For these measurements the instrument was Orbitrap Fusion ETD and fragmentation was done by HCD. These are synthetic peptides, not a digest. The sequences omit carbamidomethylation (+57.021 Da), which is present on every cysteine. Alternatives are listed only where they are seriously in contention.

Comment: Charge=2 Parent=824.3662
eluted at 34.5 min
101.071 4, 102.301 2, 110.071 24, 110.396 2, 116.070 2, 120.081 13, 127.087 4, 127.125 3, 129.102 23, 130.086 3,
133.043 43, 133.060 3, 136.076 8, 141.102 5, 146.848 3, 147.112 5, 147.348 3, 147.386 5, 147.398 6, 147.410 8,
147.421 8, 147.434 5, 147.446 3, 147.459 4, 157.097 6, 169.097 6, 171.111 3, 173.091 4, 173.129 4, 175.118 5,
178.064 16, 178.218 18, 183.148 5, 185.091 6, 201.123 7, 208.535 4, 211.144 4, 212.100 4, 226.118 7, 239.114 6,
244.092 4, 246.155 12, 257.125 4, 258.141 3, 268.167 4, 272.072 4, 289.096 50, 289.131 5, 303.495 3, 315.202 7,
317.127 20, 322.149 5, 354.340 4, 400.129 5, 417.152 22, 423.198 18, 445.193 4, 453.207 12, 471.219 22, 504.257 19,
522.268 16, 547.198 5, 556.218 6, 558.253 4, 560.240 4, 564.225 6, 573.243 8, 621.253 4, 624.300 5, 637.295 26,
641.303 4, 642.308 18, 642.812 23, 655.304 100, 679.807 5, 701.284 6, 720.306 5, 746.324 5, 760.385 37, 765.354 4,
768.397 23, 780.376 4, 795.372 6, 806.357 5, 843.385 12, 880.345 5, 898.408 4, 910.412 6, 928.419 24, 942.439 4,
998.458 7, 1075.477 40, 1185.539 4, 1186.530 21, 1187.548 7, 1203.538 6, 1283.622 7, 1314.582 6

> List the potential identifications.
1. GVCQQFCLPSHTVD (99%)

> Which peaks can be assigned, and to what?
| m/z | ion |
|---|---|
| 101.071 | imm. Q |
| 110.071 | imm. H |
| 120.081 | imm. F |
| 129.102 | a_2 |
| 133.043 | imm. C(cam) |
| 157.097 | b_2 |
| 173.129 | int(TV-CO) |
| 183.148 | int(LP-CO) |
| 185.091 | int(PS) |
| 201.123 | int(TV) |
| 211.144 | int(LP) |
| 239.114 | int(HT) |
| 257.125 | int(QQ) |
| 289.096 | int(CQ) |
| 289.131 | a_3 |
| 317.127 | b_3 |
| 322.149 | int(PSH) |
| 417.152 | int(CQQ) |
| 423.198 | int(PSHT) |
| 445.193 | b_4 |
| 453.207 | y_4-H2O |
| 471.219 | y_4 |
| 522.268 | int(PSHTV) |
| 556.218 | b_5-NH3 |
| 558.253 | y_5 |
| 564.225 | int(CQQF) |
| 573.243 | b_5 |
| 637.295 | y_6-H2O |
| 655.304 | y_6 |
| 720.306 | b_6 |
| 746.324 | y_12 2+ |
| 768.397 | y_7 |
| 880.345 | b_7 |
| 910.412 | y_8-H2O |
| 928.419 | y_8 |
| 1075.477 | y_9 |
| 1185.539 | y_10-H2O |
| 1186.530 | y_10-NH3 |
| 1187.548 | y_10-NH3 13C |
| 1203.538 | y_10 |
| 1314.582 | b_11 |

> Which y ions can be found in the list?
y4, y5, y6, y7, y8, y9, y10 and y12.

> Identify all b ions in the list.
b2, b3, b4, b5, b6, b7 and b11.